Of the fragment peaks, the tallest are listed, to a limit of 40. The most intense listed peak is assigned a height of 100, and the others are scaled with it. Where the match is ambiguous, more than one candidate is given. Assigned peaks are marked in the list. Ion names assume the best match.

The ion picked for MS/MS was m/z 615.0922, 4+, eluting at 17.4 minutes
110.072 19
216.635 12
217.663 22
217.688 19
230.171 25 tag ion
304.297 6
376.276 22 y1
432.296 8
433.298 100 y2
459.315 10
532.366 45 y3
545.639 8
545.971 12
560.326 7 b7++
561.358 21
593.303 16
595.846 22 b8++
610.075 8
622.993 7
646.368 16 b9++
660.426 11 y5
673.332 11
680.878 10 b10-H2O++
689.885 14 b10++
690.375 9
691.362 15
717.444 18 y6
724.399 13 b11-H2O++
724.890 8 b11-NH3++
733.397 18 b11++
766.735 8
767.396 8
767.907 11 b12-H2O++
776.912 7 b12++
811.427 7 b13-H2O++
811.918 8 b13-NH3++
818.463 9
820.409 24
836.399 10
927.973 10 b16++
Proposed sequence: [+229.1629]-K[+229.1629]EGTGSTATSSSSTGGAVGK[+229.1629] (0.99)
Monoisotopic mass: 2456.3327 Da; Mass error: +2.8 ppm; Backbone bonds with an ion: 12 of 19; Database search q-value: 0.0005; Measured neutral mass: 2456.340 Da; Order taken from the database: K1-T7, S13-T14

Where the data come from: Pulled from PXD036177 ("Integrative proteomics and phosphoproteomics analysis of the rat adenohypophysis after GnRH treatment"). The sample originates from Rattus norvegicus. The sample: material: adenohypophysis; multiplexed conditions: negative control and GnRH (gonadorelin) treated. For digestion, trypsin was used. The spectra come from Q Exactive HF, and fragmentation was by HCD.